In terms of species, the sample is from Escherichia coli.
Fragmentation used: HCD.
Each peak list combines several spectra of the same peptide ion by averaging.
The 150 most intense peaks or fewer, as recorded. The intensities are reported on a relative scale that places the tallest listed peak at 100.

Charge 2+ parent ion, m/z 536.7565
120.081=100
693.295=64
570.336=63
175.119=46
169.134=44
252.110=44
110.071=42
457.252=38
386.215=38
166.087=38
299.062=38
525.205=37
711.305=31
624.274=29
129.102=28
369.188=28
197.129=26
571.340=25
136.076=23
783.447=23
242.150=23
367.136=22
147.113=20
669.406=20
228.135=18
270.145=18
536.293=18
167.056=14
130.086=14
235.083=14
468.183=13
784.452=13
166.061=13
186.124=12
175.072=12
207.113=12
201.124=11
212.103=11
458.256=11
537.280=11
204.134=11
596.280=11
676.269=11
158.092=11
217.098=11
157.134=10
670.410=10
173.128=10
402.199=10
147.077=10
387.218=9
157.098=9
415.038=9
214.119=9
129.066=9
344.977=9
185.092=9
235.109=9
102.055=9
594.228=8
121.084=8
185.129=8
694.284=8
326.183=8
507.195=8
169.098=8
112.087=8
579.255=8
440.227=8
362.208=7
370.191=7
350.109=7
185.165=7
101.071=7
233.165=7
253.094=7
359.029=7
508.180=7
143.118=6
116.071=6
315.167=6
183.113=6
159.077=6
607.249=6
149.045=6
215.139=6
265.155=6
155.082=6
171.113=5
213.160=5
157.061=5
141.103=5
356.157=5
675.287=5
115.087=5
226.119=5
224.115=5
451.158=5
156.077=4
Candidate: NHDTGVSPVF [99%]
PTMs: none; Chemical formula: C47H69N13O16; Calculated mass: 1071.4985 Da; Intensity explained: 33%; Bond coverage: 8 of 9
Assignments:
m/z 110.071: immonium H
m/z 120.081: immonium F
m/z 121.084: immonium F 13C
m/z 166.087: y1
m/z 224.115: a2
m/z 235.083: b2-NH3
m/z 252.110: b2
m/z 265.155: y2
m/z 350.109: b3-NH3
m/z 356.157: b7++
m/z 362.208: y3
m/z 367.136: b3
m/z 451.158: b4-NH3
m/z 468.183: b4
m/z 507.195: b5-H2O
m/z 508.180: b5-NH3
m/z 525.205: b5
m/z 596.280: a6
m/z 607.249: b6-NH3
m/z 624.274: b6
m/z 693.295: b7-H2O
m/z 694.284: b7-NH3
m/z 711.305: b7